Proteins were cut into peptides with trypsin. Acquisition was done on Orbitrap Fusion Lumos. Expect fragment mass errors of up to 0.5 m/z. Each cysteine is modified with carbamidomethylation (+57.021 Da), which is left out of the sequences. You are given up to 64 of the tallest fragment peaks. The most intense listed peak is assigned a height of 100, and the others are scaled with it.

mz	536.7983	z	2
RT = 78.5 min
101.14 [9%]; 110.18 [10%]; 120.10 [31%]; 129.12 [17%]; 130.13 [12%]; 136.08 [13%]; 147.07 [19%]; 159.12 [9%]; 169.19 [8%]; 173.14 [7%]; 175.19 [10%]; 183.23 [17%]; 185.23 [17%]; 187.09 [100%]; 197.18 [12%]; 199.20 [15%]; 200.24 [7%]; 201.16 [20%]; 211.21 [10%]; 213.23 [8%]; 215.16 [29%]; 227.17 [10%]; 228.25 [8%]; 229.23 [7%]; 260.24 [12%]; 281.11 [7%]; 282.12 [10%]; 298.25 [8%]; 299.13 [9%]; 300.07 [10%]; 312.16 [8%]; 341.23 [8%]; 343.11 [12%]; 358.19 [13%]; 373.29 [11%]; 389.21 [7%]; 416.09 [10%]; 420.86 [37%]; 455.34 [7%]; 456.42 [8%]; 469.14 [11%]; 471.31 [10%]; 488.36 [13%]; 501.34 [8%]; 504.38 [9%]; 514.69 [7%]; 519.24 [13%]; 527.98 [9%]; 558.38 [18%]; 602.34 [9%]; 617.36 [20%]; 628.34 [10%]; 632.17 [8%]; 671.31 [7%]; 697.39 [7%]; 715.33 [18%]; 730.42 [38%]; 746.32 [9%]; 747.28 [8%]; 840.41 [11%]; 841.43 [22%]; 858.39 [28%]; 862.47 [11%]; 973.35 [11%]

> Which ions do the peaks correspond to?
129.12 is y1-H2O, 147.07 is y1, 187.09 is a2, 197.18 is b2-H2O, 215.16 is b2, 260.24 is y2, 343.11 is b3, 373.29 is y3, 420.86 is y7-H2O^2, 456.42 is b4, 471.31 is y4-NH3, 488.36 is y4, 527.98 is precursor-H2O^2, 617.36 is y5, 730.42 is y6, 841.43 is y7-NH3, 858.39 is y7

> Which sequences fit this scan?
DVQLEDLLK - 0.99

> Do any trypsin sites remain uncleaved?
No, none.